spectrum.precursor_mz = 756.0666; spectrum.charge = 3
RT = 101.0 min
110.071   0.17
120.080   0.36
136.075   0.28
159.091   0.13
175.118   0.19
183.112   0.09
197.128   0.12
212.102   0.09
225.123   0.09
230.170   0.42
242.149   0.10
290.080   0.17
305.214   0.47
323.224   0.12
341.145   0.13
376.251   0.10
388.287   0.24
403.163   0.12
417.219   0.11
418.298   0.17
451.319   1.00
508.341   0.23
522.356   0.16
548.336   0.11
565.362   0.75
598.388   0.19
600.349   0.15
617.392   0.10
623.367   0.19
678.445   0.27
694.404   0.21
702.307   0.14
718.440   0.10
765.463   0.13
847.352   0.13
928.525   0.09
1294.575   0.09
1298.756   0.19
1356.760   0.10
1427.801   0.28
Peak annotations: y1 +K(tmtpro) 451.319, y2 +N 565.362, y3 +I 678.445, b2 +QL 242.149, y2-NH3 548.336, b2-NH3 225.123, int. LC(cam)E 403.163, intact tag 305.214
Peptide matches:
- QLSAQGQMTQLC(cam)ELINK(tmtpro), 0.90
Mods: carbamidomethylation on C12 and a TMTpro tag on K17 | Formula: C89[13C]7H165N25[15N]2O31S2 | Error: -0.1 ppm | Share of listed intensity explained: 35% | Order taken from the database: Q1-L2, S3-L14

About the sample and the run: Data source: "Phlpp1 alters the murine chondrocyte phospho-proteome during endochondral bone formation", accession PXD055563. Origin (species): Mus musculus. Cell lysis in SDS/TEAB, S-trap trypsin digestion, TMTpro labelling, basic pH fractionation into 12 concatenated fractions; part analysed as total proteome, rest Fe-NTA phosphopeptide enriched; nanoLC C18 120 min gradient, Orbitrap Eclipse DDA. Experimental condition: material: chondrocytes; extract: total protein (unenriched); fraction: 03. Peptides were produced with trypsin as the protease.